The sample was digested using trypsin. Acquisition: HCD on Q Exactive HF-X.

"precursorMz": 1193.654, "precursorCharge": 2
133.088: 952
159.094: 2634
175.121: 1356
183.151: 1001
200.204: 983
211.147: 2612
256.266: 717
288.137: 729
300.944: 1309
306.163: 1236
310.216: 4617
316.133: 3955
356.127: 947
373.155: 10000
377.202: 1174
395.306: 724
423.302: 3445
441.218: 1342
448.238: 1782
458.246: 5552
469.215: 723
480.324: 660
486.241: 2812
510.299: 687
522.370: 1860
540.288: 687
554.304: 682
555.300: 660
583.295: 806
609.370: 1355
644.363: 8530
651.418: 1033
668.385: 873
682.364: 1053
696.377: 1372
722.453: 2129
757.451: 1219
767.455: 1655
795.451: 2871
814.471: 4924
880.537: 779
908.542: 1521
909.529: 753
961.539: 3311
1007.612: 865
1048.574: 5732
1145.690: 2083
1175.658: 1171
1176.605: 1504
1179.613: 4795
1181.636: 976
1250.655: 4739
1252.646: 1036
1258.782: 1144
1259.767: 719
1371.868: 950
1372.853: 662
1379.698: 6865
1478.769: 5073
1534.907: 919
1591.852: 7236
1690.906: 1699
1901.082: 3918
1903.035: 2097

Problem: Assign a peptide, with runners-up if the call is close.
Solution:
- WEGLPLVLVEAMSFGLPVAAMR, 99%

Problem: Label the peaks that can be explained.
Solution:
- 159.09: imm. W
- 175.12: y1
- 183.15: int. LP-CO
- 211.15: int. LP
- 288.14: a2
- 306.16: y2
- 310.22: int. PLV
- 316.13: b2
- 373.16: b3
- 377.20: y3
- 423.30: int. LPLV
- 448.24: y4
- 458.25: a4
- 486.24: b4
- 522.37: int. PLVLV
- 555.30: a5
- 583.30: b5
- 644.36: y6
- 651.42: int. PLVLVE
- 668.39: a6
- 696.38: b6
- 757.45: y7
- 767.46: a7
- 795.45: b7
- 814.47: y8
- 880.54: a8
- 908.54: b8
- 961.54: y9
- 1007.61: b9
- 1048.57: y10
- 1179.61: y11
- 1250.66: y12
- 1379.70: y13
- 1478.77: y14
- 1591.85: y15

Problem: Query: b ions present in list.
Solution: b2, b3, b4, b5, b6, b7, b8 and b9.

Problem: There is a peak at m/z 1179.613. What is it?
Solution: mz=1179.613; ion=y11; description=the last 11 residues (MSFGLPVAAMR), charge 1+

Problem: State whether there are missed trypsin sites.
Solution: No missed sites.

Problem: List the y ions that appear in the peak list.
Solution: y1, y2, y3, y4, y6, y7, y8, y9, y10, y11, y12, y13, y14 and y15.